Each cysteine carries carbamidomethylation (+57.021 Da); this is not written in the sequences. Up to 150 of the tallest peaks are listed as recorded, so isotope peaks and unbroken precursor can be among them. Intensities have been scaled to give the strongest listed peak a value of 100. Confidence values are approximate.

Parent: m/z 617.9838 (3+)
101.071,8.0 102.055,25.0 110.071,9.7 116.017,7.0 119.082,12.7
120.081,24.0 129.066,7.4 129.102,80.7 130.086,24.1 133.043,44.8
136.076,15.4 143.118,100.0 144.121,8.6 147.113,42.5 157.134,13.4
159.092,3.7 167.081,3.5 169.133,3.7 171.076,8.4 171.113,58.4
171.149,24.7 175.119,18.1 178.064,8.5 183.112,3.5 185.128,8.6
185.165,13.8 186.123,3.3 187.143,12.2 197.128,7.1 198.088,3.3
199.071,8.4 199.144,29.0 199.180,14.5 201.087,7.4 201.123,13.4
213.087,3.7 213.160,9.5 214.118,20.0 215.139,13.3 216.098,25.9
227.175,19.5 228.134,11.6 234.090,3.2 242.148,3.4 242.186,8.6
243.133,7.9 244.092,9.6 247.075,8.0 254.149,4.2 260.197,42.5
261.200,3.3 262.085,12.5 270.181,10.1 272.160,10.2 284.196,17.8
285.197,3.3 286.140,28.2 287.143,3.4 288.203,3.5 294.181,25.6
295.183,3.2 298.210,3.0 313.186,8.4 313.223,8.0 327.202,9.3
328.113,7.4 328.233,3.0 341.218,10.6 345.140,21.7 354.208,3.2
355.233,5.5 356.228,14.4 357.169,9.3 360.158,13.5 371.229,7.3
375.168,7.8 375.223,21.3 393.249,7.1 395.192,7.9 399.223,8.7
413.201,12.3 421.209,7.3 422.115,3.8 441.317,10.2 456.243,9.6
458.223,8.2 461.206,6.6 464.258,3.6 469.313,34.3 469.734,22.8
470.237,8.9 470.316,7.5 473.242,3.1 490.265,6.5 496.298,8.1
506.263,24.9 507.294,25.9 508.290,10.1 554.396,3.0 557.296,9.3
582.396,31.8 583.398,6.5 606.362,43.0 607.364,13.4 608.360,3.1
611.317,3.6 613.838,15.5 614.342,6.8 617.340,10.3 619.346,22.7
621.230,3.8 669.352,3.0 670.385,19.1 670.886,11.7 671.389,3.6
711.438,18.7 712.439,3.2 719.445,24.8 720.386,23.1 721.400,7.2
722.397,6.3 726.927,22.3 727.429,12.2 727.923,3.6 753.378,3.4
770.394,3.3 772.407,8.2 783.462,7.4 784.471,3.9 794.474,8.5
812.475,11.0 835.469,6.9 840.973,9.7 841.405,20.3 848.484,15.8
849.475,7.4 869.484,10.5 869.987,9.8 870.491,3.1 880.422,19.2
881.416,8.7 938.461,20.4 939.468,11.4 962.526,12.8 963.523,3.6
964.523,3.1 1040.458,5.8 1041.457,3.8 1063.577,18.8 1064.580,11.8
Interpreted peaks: imm E 102.055; b3-H2O++ 120.081; y1-H2O 129.102; y1-NH3 130.086; imm C(cam) 133.043; y1 147.113; b2-NH3 183.112; int AGV 228.134; y2-H2O 242.186; y2 260.197; y2 iso1 261.200; int GVL 270.181; a4 328.233; int AGVL 341.218; b4 356.228; int IMD 360.158; int CTI 375.168; y3 375.223; int TCC 422.115; a5 441.317; int TIMD 461.206; b5 469.313; b5 iso1 470.316; int IMDL 473.242; y4 506.263; b6 582.396; b6 iso1 583.398; b7 711.438; b7 iso1 712.439; y6 720.386; b8-H2O 794.474; b8 812.475; y7 880.422; y8 1040.458; y8 iso1 1041.457
Ranking: {"KAGVLLETCCTIMDLK": "almost certain, 99%"}
Mods: only the fixed ones
Calculated mass: 1850.9304 Da
Error: -0.5 ppm
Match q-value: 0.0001
Measured neutral mass: 1850.930 Da

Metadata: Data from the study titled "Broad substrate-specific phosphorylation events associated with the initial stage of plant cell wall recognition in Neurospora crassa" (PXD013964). Sample species: Neurospora crassa. Digestion was done with trypsin. The instrument used was Q Exactive.